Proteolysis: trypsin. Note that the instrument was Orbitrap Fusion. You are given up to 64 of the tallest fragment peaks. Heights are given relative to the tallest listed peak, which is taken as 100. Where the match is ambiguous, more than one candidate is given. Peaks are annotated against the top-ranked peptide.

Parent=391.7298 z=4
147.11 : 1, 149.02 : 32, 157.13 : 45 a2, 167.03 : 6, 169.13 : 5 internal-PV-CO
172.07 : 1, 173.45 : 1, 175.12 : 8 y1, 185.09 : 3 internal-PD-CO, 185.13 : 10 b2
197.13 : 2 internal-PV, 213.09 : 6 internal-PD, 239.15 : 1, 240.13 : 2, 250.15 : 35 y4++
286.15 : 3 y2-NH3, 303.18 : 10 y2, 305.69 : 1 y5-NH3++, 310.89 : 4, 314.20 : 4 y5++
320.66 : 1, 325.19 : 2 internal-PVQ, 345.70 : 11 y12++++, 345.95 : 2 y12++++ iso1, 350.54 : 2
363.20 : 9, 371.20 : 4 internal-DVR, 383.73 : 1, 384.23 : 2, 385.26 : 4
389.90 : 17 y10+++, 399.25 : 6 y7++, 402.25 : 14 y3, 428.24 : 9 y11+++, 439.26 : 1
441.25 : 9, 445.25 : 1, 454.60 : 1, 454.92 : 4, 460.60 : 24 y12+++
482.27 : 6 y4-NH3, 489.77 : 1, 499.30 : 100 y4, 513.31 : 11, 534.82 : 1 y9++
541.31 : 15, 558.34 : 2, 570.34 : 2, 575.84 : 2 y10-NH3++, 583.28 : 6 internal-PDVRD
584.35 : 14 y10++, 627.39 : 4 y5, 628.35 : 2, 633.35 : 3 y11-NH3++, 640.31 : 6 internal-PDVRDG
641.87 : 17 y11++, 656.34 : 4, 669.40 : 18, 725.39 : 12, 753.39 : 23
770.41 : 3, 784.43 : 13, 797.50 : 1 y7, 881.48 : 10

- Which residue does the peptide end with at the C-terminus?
  Arginine (R).

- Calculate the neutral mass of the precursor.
  The value is 1562.890 Da, the product of (m/z − 1.00728) and 4.

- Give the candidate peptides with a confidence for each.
  ALPDVRDGLKPVQR
Confidence: secure
Other contenders: none